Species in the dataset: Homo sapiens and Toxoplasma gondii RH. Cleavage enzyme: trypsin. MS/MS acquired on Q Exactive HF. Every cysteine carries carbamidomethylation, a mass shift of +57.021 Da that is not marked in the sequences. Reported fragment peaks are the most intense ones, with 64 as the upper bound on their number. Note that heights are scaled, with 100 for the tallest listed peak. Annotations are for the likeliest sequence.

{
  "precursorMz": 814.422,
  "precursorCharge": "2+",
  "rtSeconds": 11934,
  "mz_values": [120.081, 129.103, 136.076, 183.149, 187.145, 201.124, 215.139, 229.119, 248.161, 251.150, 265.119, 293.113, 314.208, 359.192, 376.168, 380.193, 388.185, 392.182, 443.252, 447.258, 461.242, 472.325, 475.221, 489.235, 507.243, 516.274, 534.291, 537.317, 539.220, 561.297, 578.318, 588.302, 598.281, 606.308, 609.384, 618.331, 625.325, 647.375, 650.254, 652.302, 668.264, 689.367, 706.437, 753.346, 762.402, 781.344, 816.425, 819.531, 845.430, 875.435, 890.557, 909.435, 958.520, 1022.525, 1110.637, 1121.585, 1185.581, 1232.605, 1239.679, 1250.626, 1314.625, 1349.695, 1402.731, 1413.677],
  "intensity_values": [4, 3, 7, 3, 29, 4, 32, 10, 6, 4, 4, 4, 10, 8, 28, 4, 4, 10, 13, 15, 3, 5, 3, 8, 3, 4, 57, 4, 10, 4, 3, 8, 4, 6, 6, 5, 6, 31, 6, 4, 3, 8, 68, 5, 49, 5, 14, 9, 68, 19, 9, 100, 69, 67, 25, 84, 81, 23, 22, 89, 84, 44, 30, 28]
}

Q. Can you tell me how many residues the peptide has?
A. Residue count: 14.

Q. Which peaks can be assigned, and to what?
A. 129.103: y1-18; 136.076: Imm-Y; 187.145: a2; 201.124: IS internal; 215.139: b2; 229.119: VE internal; 248.161: y2; 265.119: EY-28 internal; 293.113: EY internal; 314.208: b3; 359.192: y3-17; 388.185: SAQT internal; 392.182: VEY internal; 443.252: b4; 447.258: y4; 516.274: y5-18; 534.291: y5; 539.220: YIM(ox)D internal; 578.318: a5; 588.302: b5-18; 606.308: b5; 647.375: y6; 762.402: y7; 909.435: y8; 958.520: y9-64; 1022.525: y9; 1121.585: y10-64; 1185.581: y10; 1250.626: y11-64; 1314.625: y11; 1349.695: y12-64

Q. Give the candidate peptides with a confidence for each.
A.
1. TLVEYIM(ox)DISAQTK (99%)

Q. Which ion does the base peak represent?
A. m/z 909.435: y8, the last 8 residues (MDISAQTK), charge 1+.